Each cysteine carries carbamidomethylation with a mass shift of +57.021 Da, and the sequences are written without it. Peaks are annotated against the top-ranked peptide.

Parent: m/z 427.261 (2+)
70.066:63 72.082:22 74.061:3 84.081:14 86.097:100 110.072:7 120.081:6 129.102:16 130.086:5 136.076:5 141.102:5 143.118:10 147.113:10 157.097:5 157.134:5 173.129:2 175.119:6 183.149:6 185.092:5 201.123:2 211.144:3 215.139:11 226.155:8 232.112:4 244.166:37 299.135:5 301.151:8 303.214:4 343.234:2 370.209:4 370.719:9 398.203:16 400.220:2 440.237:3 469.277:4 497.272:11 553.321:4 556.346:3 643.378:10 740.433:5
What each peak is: 70.07 = P immonium, 72.08 = V immonium, 84.08 = K-NH3 immonium, 86.10 = L/I immonium, 129.10 = y1-H2O+, 130.09 = y1-NH3+, 147.11 = y1+, 157.10 = int(PS-CO), 183.15 = a2+, 185.09 = int(PS), 211.14 = b2+, 226.16 = y2-H2O+, 244.17 = y2+, 299.14 = int(PSN), 301.15 = int(SNV), 343.23 = y3+, 370.72 = y7++, 398.20 = int(PSNV), 400.22 = int(SNVV), 497.27 = int(PSNVV), 556.35 = y5+, 643.38 = y6+, 740.43 = y7+
Likeliest peptide: LPSNVVPK (0.99)
PTMs: none | Elemental formula: C39H68N10O11 | Calculated monoisotopic mass: 852.5069 Da | Bonds covered: 6 of 7 | Measured neutral mass: 852.507 Da

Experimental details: Proteolysis was carried out with trypsin. Measured on Q Exactive.